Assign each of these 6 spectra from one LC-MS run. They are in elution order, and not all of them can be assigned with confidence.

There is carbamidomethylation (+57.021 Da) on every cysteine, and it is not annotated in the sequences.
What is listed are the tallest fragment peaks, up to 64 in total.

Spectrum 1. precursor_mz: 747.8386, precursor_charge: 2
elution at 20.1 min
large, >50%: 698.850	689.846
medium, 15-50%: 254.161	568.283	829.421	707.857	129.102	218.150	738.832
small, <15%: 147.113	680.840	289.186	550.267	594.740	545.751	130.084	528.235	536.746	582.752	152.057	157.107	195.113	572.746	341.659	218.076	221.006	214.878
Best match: RPSASS(+79.97)PNNNTAAK [0.70]; else RPSAS(+79.97)SPNNNTAAK [0.10]; else RPS(+79.97)ASSPNNNTAAK [0.10]
Positional isomers that this scan does not fully resolve.
Peak labels (top candidate):
y1-H2O 129.102
y1-NH3 130.084
y1 147.113
y2 218.150
b2 254.161
y3 289.186
b6-H3PO4 568.283
b11-H2O²⁺ 594.740
p-H3PO4²⁺ 698.850
p-H2O²⁺ 738.832
y8 829.421

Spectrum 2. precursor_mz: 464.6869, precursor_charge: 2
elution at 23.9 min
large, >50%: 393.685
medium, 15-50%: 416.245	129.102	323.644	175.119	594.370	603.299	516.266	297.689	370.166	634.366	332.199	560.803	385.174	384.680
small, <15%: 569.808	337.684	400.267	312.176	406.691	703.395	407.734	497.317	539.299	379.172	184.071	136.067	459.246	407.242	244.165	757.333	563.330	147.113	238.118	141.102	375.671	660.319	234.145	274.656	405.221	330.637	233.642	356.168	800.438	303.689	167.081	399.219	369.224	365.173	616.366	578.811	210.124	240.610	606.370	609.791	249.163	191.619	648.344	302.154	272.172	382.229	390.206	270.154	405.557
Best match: TS(+79.97)GSGFHR [0.80]; else T(+79.97)SGSGFHR [0.10]
Positional isomers that this scan does not fully resolve.
Peak labels (top candidate):
y1 175.119
y5²⁺ 302.154
y2 312.176
y7-H3PO4²⁺ 365.173
y3 459.246
y4 516.266
y5 603.299
y6 660.319

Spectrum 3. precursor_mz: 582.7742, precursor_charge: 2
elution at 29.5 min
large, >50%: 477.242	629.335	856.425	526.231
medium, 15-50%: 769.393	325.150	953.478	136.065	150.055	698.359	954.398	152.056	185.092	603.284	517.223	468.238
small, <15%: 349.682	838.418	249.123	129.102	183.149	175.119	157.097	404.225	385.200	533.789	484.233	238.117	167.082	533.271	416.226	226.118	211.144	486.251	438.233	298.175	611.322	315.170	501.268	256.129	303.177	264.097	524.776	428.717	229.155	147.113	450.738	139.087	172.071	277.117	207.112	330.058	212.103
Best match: IPSAS(+79.97)PQTQR [0.99]
Peak labels:
int(PS-CO) 157.097
int(PS-H2O) 167.082
y1 175.119
a2 183.149
int(PS) 185.092
b2 211.144
int(PQ) 226.118
int(PSA-H2O) 238.117
int(PSA) 256.129
b3 298.175
y2 303.177
y5²⁺ 315.170
y6-H3PO4²⁺ 349.682
y7-H3PO4²⁺ 385.200
y3 404.225
y8-H3PO4²⁺ 428.717
b5-H3PO4 438.233
y9-H3PO4²⁺ 477.242
y9-H2O²⁺ 517.223
y9²⁺ 526.231
p-H3PO4²⁺ 533.789
y5-H2O 611.322
y5 629.335
y6-H3PO4 698.359
y7-H3PO4 769.393
y8-H3PO4 856.425
y9-H3PO4 953.478
y8 954.398

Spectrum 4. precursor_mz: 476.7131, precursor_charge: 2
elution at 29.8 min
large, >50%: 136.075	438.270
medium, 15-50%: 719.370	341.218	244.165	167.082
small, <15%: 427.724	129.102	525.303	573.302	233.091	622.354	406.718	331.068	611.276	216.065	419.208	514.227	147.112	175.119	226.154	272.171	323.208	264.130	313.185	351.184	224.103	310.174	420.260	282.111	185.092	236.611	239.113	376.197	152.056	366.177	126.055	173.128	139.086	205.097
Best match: YS(+79.97)PSPPPK [0.99]
Peak labels:
y1-H2O 129.102
Y immonium 136.075
y1 147.112
int(PS-H2O) 167.082
int(PS) 185.092
y2-H2O 226.154
b2-H3PO4 233.091
y2 244.165
y3-H2O 323.208
b2 331.068
y3 341.218
y4-H2O 420.260
p-H3PO4²⁺ 427.724
y4 438.270
b5-H3PO4 514.227
y5 525.303
b6-H3PO4 611.276
y6 622.354

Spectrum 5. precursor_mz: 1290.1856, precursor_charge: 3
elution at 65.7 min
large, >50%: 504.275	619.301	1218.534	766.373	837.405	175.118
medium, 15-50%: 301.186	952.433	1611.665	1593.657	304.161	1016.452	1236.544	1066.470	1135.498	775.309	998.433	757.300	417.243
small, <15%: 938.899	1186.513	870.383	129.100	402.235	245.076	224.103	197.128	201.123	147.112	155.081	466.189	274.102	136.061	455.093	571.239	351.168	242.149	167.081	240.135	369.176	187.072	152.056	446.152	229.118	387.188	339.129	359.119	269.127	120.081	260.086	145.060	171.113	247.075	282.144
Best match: LSGEGDTDLGALSNDGSDDGPSVMDETS(+79.97)NDAFDSLER [0.85]; else LSGEGDTDLGALSNDGSDDGPSVMDET(+79.97)SNDAFDSLER [0.05]
Positional isomers that this scan does not fully resolve.
Peak labels (top candidate):
F immonium 120.081
int(SG) 145.060
int(GP) 155.081
int(LG) 171.113
y1 175.118
int(GE) 187.072
b2 201.123
int(DL) 229.118
b3-H2O 240.135
int(LGA) 242.149
int(DE) 245.076
int(MD) 247.075
int(DGS) 260.086
int(SGE) 274.102
y2 304.161
int(GEGD) 359.119
b4-H2O 369.176
b4 387.188
y3 417.243
y4 504.275
y5 619.301
b8-H2O 757.300
y6 766.373
b8 775.309
y7 837.405
b9-H2O 870.383
y8 952.433
b11-H2O 998.433
b11 1016.452
y9 1066.470
y10-H3PO4 1135.498
y11-H3PO4 1236.544
y14-H3PO4 1611.665

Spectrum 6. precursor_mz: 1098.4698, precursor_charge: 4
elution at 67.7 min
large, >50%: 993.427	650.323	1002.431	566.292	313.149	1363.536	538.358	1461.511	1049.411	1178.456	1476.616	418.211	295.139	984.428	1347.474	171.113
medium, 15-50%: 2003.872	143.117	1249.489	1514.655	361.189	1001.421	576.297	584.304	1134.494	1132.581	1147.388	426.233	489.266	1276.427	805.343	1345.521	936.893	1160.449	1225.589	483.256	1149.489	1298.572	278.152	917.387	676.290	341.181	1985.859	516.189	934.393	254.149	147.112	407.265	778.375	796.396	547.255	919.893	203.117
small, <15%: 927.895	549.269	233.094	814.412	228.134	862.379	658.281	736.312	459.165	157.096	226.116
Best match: VASTMTDGANTMIEHDDTLPSQLGTMVINAEDEEEEGT(+79.97)MK [0.90]
Peak labels:
a2 143.117
y1 147.112
b2 171.113
int(IN) 228.134
int(TM) 233.094
y2 278.152
int(PSQ-H2O) 295.139
int(PSQ) 313.149
b4-H2O 341.181
y3-H3PO4 361.189
y4-H3PO4 418.211
int(LPSQ) 426.233
y3 459.165
int(PSQLG) 483.256
y4 516.189
y5-H3PO4 547.255
int(PSQLGT) 584.304
y6-H3PO4 676.290
y7-H3PO4 805.343
y8-H3PO4 934.393
b18-H2O²⁺ 936.893
b19-H2O²⁺ 993.427
b19²⁺ 1002.431
y9-H3PO4 1049.411
y9 1147.388
b22-H2O²⁺ 1149.489
y10-H3PO4 1178.456
y11-H3PO4 1249.489
y10 1276.427
y11 1347.474
y12-H3PO4 1363.536
y12 1461.511
y13-H3PO4 1476.616
b19-H2O 1985.859
b19 2003.872

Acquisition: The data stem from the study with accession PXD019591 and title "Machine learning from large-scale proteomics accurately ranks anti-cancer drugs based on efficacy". This one is from Homo sapiens. Proteomic and phosphoproteomic profiling of a panel of AML, esophageal and hepatocellular carcinoma cell lines, each grown in three independent cultures, to train a machine learning model that ranks anti-cancer drugs by efficacy. Runs are basal profiles without drug treatment. The sample: material: cancer cell line. For digestion, trypsin was used. Note that the instrument was Q Exactive Plus.